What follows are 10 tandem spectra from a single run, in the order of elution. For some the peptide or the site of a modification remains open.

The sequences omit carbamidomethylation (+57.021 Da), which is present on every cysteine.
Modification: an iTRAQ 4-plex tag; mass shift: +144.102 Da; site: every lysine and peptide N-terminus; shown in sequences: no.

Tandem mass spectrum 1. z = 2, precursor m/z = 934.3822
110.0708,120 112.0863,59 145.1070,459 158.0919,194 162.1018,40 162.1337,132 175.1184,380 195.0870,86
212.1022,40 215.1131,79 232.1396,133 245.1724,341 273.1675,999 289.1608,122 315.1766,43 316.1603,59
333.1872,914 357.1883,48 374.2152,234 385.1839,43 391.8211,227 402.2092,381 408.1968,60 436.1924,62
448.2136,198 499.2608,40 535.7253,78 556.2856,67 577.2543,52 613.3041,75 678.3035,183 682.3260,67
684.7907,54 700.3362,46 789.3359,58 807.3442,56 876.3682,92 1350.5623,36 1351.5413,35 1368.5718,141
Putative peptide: QEPGGSHGS(+79.97)ETEDTGR, probability 0.98
Molecular formula: C67[13C]3H111N23[15N]O34P
Intensity explained: 89%
Neutral mass: 1866.750 Da
Peak annotations: 273.17 (b1+), 333.19 (y3+), 145.11 (whole tag), 402.21 (b2+), 175.12 (y1+), 245.17 (a1+), 374.22 (a2+), 448.21 (y4+), 158.09 (y1-NH3+), 678.30 (y6+), 1368.57 (y14-H3PO4+), 232.14 (y2+), 110.07 (H immonium), 876.37 (y8-H3PO4+), 195.09 (int(HG)), 215.11 (y2-NH3+), 535.73 (y10-H3PO4++), 613.30 (b5+), 682.33 (b6-H2O+), 556.29 (b4+), 436.19 (int(PGGSH)), 316.16 (y3-NH3+), 112.09 (R-NH3 immonium), 789.34 (y7-H2O+), 807.34 (y7+), 684.79 (y14-H3PO4++), 577.25 (y5+), 700.34 (b6+), 315.18 (y3-H2O+), 385.18 (b2-NH3+), 499.26 (b3+), 212.10 (int(PGG))

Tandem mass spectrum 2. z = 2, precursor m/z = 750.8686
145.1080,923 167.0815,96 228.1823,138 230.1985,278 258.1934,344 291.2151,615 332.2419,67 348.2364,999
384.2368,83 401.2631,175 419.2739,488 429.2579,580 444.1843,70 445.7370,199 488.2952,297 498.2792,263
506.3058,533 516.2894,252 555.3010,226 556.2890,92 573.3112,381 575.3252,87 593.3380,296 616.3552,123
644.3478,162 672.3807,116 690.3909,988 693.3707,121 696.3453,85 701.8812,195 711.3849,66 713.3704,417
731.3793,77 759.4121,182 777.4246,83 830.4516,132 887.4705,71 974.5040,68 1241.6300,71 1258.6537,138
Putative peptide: LGNSGAS(+79.97)PSSAGK, probability 0.95
Molecular formula: C53[13C]6H102N17[15N]2O24P
Intensity explained: 88%
Neutral mass: 1499.723 Da
Peak annotations: 348.24 (y2+), 690.39 (y6+), 145.11 (whole tag), 291.22 (y1+), 429.26 (b3+), 506.31 (y4+), 419.27 (y3+), 713.37 (b7-H3PO4+), 573.31 (b5+), 258.19 (b1+), 488.30 (y4-H2O+), 593.34 (y5+), 230.20 (a1+), 498.28 (b4-H2O+), 516.29 (b4+), 555.30 (b5-H2O+), 701.88 (prec-H3PO4++), 759.41 (y7-H3PO4+), 401.26 (a3+), 644.35 (b6+), 830.45 (y8-H3PO4+), 616.36 (a6+), 672.38 (y6-H2O+), 556.29 (b5-NH3+), 575.33 (y5-H2O+), 887.47 (y9-H3PO4+), 974.50 (y10-H3PO4+)

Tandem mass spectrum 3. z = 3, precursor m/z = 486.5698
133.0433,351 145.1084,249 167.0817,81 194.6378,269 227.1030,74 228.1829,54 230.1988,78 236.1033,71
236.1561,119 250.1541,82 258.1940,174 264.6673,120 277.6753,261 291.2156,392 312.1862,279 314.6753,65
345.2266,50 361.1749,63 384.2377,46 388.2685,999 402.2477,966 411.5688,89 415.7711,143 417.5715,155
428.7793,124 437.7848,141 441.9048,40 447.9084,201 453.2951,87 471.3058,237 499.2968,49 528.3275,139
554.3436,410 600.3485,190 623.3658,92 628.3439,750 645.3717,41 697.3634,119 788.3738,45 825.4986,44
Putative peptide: ISGPECTT(+79.97)PK, probability 0.98
Molecular formula: C53[13C]6H101N14[15N]2O22PS
Intensity explained: 63%
Neutral mass: 1456.688 Da
Peak annotations: 388.27 (y2+), 402.25 (b3+), 628.34 (b5+), 291.22 (y1+), 133.04 (C(cam) immonium), 194.64 (y2++), 145.11 (whole tag), 471.31 (y3-H3PO4+), 600.35 (a5+), 258.19 (b1+), 236.16 (y3-H3PO4++), 230.20 (a1+), 227.10 (int(PE)), 345.23 (b2+), 499.30 (b4+), 384.24 (b3-H2O+), 788.37 (b6+)

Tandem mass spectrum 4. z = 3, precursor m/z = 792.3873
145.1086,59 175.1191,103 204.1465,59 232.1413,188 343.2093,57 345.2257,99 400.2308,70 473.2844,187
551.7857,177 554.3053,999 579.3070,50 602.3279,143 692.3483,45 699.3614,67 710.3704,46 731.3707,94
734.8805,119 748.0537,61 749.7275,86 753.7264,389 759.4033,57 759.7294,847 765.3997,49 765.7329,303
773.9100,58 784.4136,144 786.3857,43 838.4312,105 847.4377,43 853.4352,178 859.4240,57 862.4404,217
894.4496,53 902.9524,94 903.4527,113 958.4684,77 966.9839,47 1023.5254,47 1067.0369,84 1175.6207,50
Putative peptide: SLQEEQSRPPTAVSS(+79.97)PGGPAR, probability 0.90; SLQEEQSRPPTAVS(+79.97)SPGGPAR, probability 0.05
Too few site-determining ions to place the modification firmly.
Molecular formula: C93[13C]3H160N30[15N]O37P
Intensity explained: 74%
Neutral mass: 2374.140 Da
Peak annotations (first sequence): 554.31 (y6+), 759.73 (prec-H3PO4+++), 862.44 (b15-H3PO4++), 232.14 (b1+), 473.28 (b3+), 551.79 (b8++), 784.41 (b13++), 602.33 (b4+), 734.88 (b12++), 903.45 (y18-H3PO4++ iso1), 838.43 (y17-H3PO4++), 175.12 (y1+), 345.23 (b2+), 731.37 (b5+), 902.95 (y18-H3PO4++), 400.23 (y4+), 699.36 (b11++), 204.15 (a1+), 145.11 (whole tag), 773.91 (y16-H3PO4++), 343.21 (y3+), 859.42 (b6+), 1175.62 (y13-H3PO4+), 1023.53 (y20-H3PO4++), 966.98 (y19-H3PO4++), 786.39 (prec-H2O+++)

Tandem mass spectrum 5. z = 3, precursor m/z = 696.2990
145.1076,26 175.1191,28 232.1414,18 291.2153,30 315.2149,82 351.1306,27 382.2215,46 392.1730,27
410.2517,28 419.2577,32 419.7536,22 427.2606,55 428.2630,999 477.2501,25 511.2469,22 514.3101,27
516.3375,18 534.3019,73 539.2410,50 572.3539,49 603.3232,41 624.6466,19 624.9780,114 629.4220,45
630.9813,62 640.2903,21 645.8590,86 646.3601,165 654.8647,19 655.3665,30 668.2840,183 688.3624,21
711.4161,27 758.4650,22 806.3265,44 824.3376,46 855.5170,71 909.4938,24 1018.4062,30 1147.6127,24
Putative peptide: SCFESS(+79.97)PDPELKS(+79.97)R, probability 0.85; SCFES(+79.97)SPDPELKS(+79.97)R, probability 0.10
Too few site-determining ions to place the modification firmly.
Molecular formula: C76[13C]6H133N21[15N]2O34P2S
Intensity explained: 63%
Neutral mass: 2085.875 Da
Peak annotations (first sequence): 428.26 (y6-H3PO4++), 668.28 (b4+), 315.21 (y4-H3PO4++), 534.30 (y8-H3PO4++), 855.52 (y6-H3PO4+), 539.24 (b3+), 824.34 (b6-H3PO4+), 629.42 (y4-H3PO4+), 175.12 (y1+), 392.17 (b2+), 145.11 (whole tag), 477.25 (y6++), 511.25 (a3+), 758.47 (y5-H3PO4+), 640.29 (a4+), 516.34 (y3-H3PO4+), 232.14 (b1+)

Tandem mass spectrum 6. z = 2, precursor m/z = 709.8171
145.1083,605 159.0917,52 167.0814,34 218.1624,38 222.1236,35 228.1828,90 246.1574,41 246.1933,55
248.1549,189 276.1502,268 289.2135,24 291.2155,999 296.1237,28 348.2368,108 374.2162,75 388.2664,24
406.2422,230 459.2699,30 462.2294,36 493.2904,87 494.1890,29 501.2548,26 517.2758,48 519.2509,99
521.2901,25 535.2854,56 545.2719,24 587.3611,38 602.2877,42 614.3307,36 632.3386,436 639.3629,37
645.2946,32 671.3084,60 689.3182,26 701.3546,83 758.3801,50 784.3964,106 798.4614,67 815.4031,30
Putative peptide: MWGTS(+79.97)PEDK, probability 0.90; MWGT(+79.97)SPEDK, probability 0.10
Too few site-determining ions to place the modification firmly.
Molecular formula: C53[13C]6H92N13[15N]2O21PS
Intensity explained: 73%
Neutral mass: 1417.620 Da
Peak annotations (first sequence): 291.22 (y1+), 145.11 (whole tag), 632.34 (y4+), 276.15 (b1+), 406.24 (y2+), 248.15 (a1+), 519.25 (b3+), 701.35 (y5-H3PO4+), 535.29 (y3+), 159.09 (W immonium), 517.28 (y3-H2O+), 602.29 (b4-H2O+), 462.23 (b2+), 614.33 (y4-H2O+), 689.32 (b5-H3PO4+)

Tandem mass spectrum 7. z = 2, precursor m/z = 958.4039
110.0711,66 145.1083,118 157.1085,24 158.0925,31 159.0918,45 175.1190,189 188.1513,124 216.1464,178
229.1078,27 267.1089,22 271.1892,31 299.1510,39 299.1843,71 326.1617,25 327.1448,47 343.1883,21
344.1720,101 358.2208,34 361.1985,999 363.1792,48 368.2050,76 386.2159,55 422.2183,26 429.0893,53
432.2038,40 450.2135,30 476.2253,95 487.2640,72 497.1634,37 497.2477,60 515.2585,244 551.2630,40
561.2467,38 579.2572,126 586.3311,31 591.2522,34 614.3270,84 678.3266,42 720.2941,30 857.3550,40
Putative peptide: AM(+15.99)SEVTS(+79.97)LHEDDWR, probability 0.50; AM(+15.99)SEVT(+79.97)SLHEDDWR, probability 0.50
Too few site-determining ions to place the modification firmly.
Neutral mass: 1914.793 Da
Peak annotations (first sequence): 361.20 (y2+), 515.26 (b4-CH4SO+), 175.12 (y1+), 216.15 (b1+), 579.26 (b4+), 188.15 (a1+), 145.11 (whole tag), 344.17 (y2-NH3+), 476.23 (y3+), 614.33 (b5-CH4SO+), 299.18 (b2-CH4SO+), 110.07 (H immonium), 386.22 (b3-CH4SO+), 363.18 (b2+), 159.09 (W immonium), 678.33 (b5+), 857.36 (y6+), 432.20 (b3-H2O+), 551.26 (a4+), 561.25 (b4-H2O+), 497.16 (int(EVTS(+79.97))), 591.25 (y4+), 158.09 (y1-NH3+), 450.21 (b3+), 720.29 (y5+), 422.22 (a3+), 157.11 (y1-H2O+), 267.11 (int(HE)), 343.19 (y2-H2O+)

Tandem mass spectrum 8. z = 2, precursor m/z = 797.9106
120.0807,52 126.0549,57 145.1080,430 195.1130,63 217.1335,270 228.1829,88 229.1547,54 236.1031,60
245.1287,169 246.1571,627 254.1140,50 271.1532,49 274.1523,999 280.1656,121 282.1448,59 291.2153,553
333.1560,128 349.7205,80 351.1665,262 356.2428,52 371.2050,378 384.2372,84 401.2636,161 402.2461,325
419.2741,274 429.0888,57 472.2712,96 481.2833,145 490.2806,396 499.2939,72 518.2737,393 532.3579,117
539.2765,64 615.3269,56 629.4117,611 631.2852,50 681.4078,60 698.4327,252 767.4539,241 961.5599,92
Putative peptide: EPFPPSS(+79.97)PLQK, probability 0.95
Molecular formula: C65[13C]6H112N15[15N]2O22P
Intensity explained: 78%
Neutral mass: 1593.807 Da
Peak annotations: 274.15 (b1+), 246.16 (a1+), 629.41 (y4+), 291.22 (y1+), 145.11 (whole tag), 490.28 (a3+), 518.27 (b3+), 371.21 (b2+), 402.25 (y2-NH3+), 419.27 (y2+), 217.13 (int(PF-CO)), 698.43 (y5-H3PO4+), 245.13 (int(PF)), 401.26 (y2-H2O+), 532.36 (y3+), 349.72 (y5-H3PO4++), 539.28 (y8++), 195.11 (int(PP)), 282.14 (int(PPS)), 615.33 (b4+), 120.08 (F immonium)

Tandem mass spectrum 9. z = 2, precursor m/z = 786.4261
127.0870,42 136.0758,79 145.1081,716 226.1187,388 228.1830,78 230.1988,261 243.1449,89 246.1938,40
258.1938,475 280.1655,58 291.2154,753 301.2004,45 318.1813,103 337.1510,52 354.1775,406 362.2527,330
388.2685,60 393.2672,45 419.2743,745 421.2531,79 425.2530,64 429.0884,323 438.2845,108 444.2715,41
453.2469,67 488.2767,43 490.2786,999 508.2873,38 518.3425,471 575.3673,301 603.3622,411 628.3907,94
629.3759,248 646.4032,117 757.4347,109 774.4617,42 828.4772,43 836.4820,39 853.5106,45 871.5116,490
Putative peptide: LYS(+79.97)LPQQVGAK, probability 0.99
Molecular formula: C63[13C]6H115N16[15N]2O21P
Intensity explained: 81%
Neutral mass: 1570.838 Da
Peak annotations: 490.28 (b3-H3PO4+), 291.22 (y1+), 419.27 (y3+), 145.11 (whole tag), 871.51 (y7+), 258.19 (b1+), 518.34 (y4+), 603.36 (b4-H3PO4+), 354.18 (int(PQQ)), 226.12 (int(PQ)), 362.25 (y2+), 230.20 (a1+), 629.38 (y5-NH3+), 646.40 (y5+), 757.43 (y6-NH3+), 136.08 (Y immonium), 421.25 (b2+), 453.25 (int(PQQV)), 828.48 (b6-H3PO4+), 774.46 (y6+)

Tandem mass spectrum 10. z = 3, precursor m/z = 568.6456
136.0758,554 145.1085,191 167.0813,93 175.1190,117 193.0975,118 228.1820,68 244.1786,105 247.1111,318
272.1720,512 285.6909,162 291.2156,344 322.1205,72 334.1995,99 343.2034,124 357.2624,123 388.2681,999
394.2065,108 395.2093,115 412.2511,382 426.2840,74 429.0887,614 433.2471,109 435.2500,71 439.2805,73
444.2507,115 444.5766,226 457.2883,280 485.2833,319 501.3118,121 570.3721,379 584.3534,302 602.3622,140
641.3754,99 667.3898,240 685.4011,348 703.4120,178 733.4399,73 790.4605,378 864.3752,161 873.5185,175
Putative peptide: VISGTTLGYLS(+79.97)PK, probability 0.99
Molecular formula: C69[13C]6H127N16[15N]2O24P
Intensity explained: 54%
Neutral mass: 1702.915 Da
Peak annotations: 388.27 (y2+), 136.08 (Y immonium), 570.37 (y4-H3PO4+), 790.46 (y6-H3PO4+), 685.40 (b6-H2O+), 291.22 (y1+), 584.35 (b5-H2O+), 457.29 (y3-H3PO4+), 145.11 (whole tag), 703.41 (b6+), 873.52 (b8+), 285.69 (y4-H3PO4++), 602.36 (b5+), 357.26 (b2+), 501.31 (b4+), 244.18 (b1+), 426.28 (b3-H2O+), 733.44 (y5-H3PO4+)

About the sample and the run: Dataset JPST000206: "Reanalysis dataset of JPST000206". Sample species: Homo sapiens. IMAC phosphopeptide enrichment, iTRAQ labelling (metastatic 116/117, parent 114/115), SCX fractionation, reversed-phase LC-MS/MS on LTQ Orbitrap Velos with HCD or CID fragmentation. Experimental condition: strain: HCT116; material: cells; extract: IMAC phosphopeptide enrichment; itraq mix: metastatic clone (116, 117) and non-metastatic parent clone (114, 115). The digestion used trypsin. MS used: LTQ Orbitrap Velos.